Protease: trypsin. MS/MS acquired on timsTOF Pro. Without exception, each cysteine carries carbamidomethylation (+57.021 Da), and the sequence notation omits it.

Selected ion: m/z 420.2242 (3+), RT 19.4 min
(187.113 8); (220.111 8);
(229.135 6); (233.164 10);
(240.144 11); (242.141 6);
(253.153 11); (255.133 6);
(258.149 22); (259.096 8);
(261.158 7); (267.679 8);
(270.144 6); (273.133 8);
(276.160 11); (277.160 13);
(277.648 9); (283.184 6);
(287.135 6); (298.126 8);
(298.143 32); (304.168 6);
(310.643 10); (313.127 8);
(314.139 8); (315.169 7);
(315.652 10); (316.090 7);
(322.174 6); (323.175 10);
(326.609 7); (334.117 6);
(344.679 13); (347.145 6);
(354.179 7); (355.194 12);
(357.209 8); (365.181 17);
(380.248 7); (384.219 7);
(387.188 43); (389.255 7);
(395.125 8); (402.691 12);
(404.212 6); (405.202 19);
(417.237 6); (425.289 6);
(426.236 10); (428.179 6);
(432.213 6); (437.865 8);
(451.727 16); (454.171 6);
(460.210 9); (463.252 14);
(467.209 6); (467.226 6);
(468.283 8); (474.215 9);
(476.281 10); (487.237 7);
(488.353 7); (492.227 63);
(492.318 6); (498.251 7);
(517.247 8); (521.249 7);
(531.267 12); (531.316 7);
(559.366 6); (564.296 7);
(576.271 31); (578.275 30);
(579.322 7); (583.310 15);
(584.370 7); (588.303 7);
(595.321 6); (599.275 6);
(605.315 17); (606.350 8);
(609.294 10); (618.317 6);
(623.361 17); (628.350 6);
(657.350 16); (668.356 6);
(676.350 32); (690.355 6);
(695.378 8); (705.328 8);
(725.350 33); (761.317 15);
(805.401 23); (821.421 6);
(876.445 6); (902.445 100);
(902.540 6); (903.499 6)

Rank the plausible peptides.
IDKPEAISEEK 99%

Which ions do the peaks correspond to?
276.160  y2
405.202  y3
492.227  y4
605.315  y5
676.350  y6
805.401  y7
902.445  y8
451.727  y8^2
357.209  b3
583.310  b5
384.219  b7^2
258.149  y2-18
387.188  y3-18
474.215  y4-18
426.236  KPEA internal

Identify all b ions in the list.
b3, b5 and b7.

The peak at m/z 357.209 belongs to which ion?
m/z 357.209 is due to b3, that is, the first 3 residues (IDK), charge 1+.

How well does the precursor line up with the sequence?
That is an error of +4.4 ppm, since the calculated m/z is 420.2224.